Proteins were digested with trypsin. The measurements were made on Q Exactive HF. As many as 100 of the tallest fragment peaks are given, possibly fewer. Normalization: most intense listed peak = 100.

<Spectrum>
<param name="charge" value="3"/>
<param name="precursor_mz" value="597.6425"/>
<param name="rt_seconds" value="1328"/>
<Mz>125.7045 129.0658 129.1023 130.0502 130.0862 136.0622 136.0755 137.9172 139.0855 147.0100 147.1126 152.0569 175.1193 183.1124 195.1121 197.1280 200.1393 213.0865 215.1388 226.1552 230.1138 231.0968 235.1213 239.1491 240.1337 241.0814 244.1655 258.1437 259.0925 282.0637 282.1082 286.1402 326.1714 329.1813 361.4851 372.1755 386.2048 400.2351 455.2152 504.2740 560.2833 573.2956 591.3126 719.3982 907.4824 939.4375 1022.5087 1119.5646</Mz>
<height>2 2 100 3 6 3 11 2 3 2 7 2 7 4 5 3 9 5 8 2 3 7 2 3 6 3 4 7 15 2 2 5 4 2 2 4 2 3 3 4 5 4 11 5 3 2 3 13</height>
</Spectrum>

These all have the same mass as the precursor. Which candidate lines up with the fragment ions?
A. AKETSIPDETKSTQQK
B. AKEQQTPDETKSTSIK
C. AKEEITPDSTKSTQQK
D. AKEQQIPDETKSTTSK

AKEEITPDSTKSTQQK, listed as C.

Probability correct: 99%
Ions assigned:
m/z 129.10: y1-H2O
m/z 130.09: y1-NH3
m/z 147.11: y1
m/z 183.11: b2-NH3
m/z 200.14: b2
m/z 258.14: y2-NH3
m/z 329.18: b3
m/z 372.18: internal EEI
m/z 386.20: y3-NH3
m/z 504.27: y4
m/z 560.28: y10++
m/z 573.30: y5-H2O
m/z 591.31: y5
m/z 719.40: y6
m/z 907.48: y8
m/z 1022.51: y9
m/z 1119.56: y10